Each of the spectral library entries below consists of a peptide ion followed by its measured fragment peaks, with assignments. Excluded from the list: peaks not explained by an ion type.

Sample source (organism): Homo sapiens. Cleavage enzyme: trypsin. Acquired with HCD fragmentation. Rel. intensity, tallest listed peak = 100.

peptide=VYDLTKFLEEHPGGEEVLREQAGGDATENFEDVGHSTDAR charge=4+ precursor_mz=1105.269
```text
| 120.080 | 8 | = immonium F;
| 136.076 | 13 | = immonium Y;
| 175.119 | 14 | = y1;
| 195.088 | 6 | = internal GH;
| 230.150 | 7 | = internal TK;
| 235.144 | 25 | = a2;
| 246.156 | 100 | = y2;
| 263.139 | 12 | = b2;
| 267.108 | 7 | = internal EH;
| 279.097 | 6 | = internal YD;
| 330.166 | 6 | = internal DLT;
| 343.664 | 11 | = y6(2+);
| 372.174 | 13 | = y7(2+);
| 378.165 | 50 | = b3;
| 421.709 | 10 | = y8(2+);
| 462.230 | 7 | = y4;
| 463.256 | 5 | = a4;
| 479.222 | 6 | = y9(2+);
| 491.249 | 7 | = b4;
| 549.262 | 27 | = y5;
| 574.287 | 7 | = b5-H2O;
| 592.296 | 9 | = b5;
| 617.276 | 6 | = y11(2+);
| 674.299 | 5 | = y12(2+);
| 686.321 | 16 | = y6;
| 688.346 | 5 | = b11(2+);
| 743.342 | 47 | = y7;
| 842.410 | 30 | = y8;
| 849.450 | 6 | = b7-H2O;
| 867.460 | 11 | = b7;
| 957.438 | 27 | = y9;
| 980.544 | 7 | = b8;
| 1015.126 | 10 | = y29(3+);
| 1062.501 | 8 | = b29(3+);
| 1086.478 | 21 | = y10;
| 1101.011 | 8 | = precursor-NH3(4+);
| 1101.263 | 9 | = precursor-NH3(4+) M+1;
| 1233.551 | 23 | = y11;
| 1238.633 | 7 | = b10;
| 1276.255 | 9 | = y35(3+);
| 1309.940 | 6 | = y36(3+);
| 1375.688 | 21 | = b11;
| 1385.668 | 8 | = b25(2+);
| 1385.972 | 9 | = y38(3+);
| 1391.633 | 8 | = b38(3+);
| 1473.651 | 7 | = y28(2+);
| 1513.675 | 9 | = y29-NH3(2+);
| 1522.183 | 38 | = y29(2+);
| 1536.232 | 6 | = b28(2+);
| 1648.721 | 5 | = y15
```
Chance of being right: 99%

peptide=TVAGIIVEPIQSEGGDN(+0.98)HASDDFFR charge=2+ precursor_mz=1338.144
```text
| 173.129 | 50 | = a2;
| 175.120 | 18 | = y1;
| 183.114 | 10 | = b2-H2O;
| 201.124 | 24 | = b2;
| 213.161 | 12 | = internal IV;
| 214.156 | 14 | = internal IQ-CO;
| 242.151 | 33 | = internal IQ;
| 272.161 | 29 | = b3;
| 311.173 | 44 | = b4-H2O;
| 329.184 | 81 | = b4;
| 339.204 | 16 | = internal PIQ;
| 341.221 | 16 | = internal VAGI;
| 355.236 | 30 | = internal AGII;
| 414.273 | 43 | = a5;
| 424.256 | 66 | = b5-H2O;
| 442.268 | 62 | = b5;
| 469.258 | 46 | = y3;
| 537.341 | 47 | = b6-H2O;
| 555.353 | 29 | = b6;
| 584.286 | 57 | = y4;
| 786.347 | 19 | = y6;
| 833.327 | 14 | = y15-NH3(2+);
| 946.906 | 29 | = y17(2+);
| 994.443 | 100 | = y8;
| 1002.927 | 21 | = y18-NH3(2+);
| 1109.474 | 30 | = y9;
| 1892.821 | 22 | = y17
```
Chance of being right: 99%